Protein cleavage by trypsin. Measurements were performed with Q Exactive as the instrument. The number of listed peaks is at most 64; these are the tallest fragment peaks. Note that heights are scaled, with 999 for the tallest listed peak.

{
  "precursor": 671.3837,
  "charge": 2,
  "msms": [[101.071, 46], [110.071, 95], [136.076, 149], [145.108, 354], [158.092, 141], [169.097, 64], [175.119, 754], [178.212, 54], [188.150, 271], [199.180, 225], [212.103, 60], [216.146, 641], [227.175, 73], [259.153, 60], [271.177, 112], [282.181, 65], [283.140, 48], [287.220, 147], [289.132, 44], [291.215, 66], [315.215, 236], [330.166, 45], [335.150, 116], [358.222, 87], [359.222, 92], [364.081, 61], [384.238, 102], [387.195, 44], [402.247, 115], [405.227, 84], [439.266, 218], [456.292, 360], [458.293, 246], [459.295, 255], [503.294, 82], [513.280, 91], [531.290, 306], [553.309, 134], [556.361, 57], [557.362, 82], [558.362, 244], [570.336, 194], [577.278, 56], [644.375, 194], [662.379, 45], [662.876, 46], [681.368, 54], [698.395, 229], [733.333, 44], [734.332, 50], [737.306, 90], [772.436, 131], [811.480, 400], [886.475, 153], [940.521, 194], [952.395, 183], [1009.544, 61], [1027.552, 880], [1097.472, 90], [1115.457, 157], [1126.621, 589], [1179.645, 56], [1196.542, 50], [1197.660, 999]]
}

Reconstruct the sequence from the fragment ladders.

At charge 2+, a precursor m/z of 671.3837 gives a neutral mass of 1340.753 Da.

We read the y series from the C-terminus, starting from water plus a proton (19.018):
y1 175.119: +156.101 = R
y 456.292: +281.173 = a stretch of undetermined residues
y 570.336: +114.044 = N
y 698.395: +128.059 = Q
y 811.480: +113.085 = L/I
y 940.521: +129.041 = E
y 1027.552: +87.031 = S
y 1126.621: +99.069 = V
MH+ minus the last y ion: 215.14 = A with the terminal +144.10

Start at 1.007 (a proton) and follow the b series from the N-terminus:
b1 216.146: +215.139 = A with the terminal +144.10
b2 315.215: +99.069 = V
b3 402.247: +87.032 = S
b4 531.290: +129.043 = E
b5 644.375: +113.085 = L/I
b6 772.436: +128.061 = Q
b7 886.475: +114.039 = N

These steps get as far as (+144.10)-AVSELQN<281.173>R, leaving the gaps open. Any L could be I.

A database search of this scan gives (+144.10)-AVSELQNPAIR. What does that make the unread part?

281.173 = PAI (calculated 281.174)
Calculated mass 1340.753 Da; observed 1340.753 Da.

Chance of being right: 0.99
Identified fragments: 175.119 y1, 456.292 y4, 570.336 y5, 698.395 y6, 811.480 y7, 940.521 y8, 1027.552 y9, 1126.621 y10, 216.146 b1, 315.215 b2, 402.247 b3, 531.290 b4, 644.375 b5, 772.436 b6, 886.475 b7, 158.092 y1-NH3, 271.177 y2-NH3, 439.266 y4-NH3, 553.309 y5-NH3, 681.368 y6-NH3, 1009.544 y9-H2O, 384.238 b3-H2O, 513.280 b4-H2O, 188.150 a1, 287.220 a2, 503.294 a4, 662.379 precursor-H2O^2, 662.876 precursor-NH3^2, 169.097 internal PA, 212.103 internal NP, 282.181 internal PAI, 283.140 internal NPA, 330.166 internal SEL, 101.071 immonium Q, 145.108 intact tag